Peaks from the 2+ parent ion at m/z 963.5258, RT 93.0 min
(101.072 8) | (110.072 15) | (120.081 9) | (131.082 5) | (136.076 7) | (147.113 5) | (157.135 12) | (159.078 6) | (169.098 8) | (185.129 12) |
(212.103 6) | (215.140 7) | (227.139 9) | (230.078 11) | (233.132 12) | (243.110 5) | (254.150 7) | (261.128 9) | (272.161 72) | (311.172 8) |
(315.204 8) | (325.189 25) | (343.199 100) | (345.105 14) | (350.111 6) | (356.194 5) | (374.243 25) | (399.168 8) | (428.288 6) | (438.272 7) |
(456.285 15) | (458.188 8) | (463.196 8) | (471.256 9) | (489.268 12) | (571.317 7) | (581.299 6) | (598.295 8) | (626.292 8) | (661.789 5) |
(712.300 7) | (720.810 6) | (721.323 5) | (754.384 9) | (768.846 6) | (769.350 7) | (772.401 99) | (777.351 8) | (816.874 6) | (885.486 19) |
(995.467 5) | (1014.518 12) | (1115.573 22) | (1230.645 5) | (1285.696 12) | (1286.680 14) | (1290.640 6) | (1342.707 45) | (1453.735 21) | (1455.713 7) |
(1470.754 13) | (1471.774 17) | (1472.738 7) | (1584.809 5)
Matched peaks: 101.072 -> Q immonium, 131.082 -> a2, 147.113 -> y1, 157.135 -> internal AI-CO, 159.078 -> b2, 185.129 -> internal AI, 215.140 -> internal LT, 230.078 -> internal DGG, 243.110 -> internal QGG, 254.150 -> b3-H2O, 272.161 -> b3, 315.204 -> a4, 325.189 -> b4-H2O, 343.199 -> b4, 356.194 -> internal IQGG, 374.243 -> y4, 399.168 -> internal PWD, 428.288 -> a5, 438.272 -> b5-H2O, 456.285 -> b5, 471.256 -> y5-H2O, 489.268 -> y5, 626.292 -> internal PWDGGL, 754.384 -> y7-H2O, 772.401 -> y7, 885.486 -> y8, 1014.518 -> y9, 1115.573 -> y10, 1285.696 -> y12, 1342.707 -> y13, 1453.735 -> y14-NH3, 1470.754 -> y14
Possible peptides:
#1 SAIAIQGGLTELPWDGGLK (firm, 99%)
Mods: none; Calculated monoisotopic mass: 1925.0258 Da; Error: +5.8 ppm; Protein match: Glycerol-3-phosphate acyltransferase 3 (GPAT3, Q53EU6); Neutral mass: 1925.037 Da; Order not shown by the fragments: S1-A2, G8-L9, P13-W14, G16-L18

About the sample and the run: Material from Homo sapiens was analysed. Experimental condition: strain: SNU-16; material: cells; health: stomach cancer; fraction: fraction 6. Proteolysis was carried out with trypsin. Peptides were fragmented with HCD and the spectra were recorded on Q Exactive.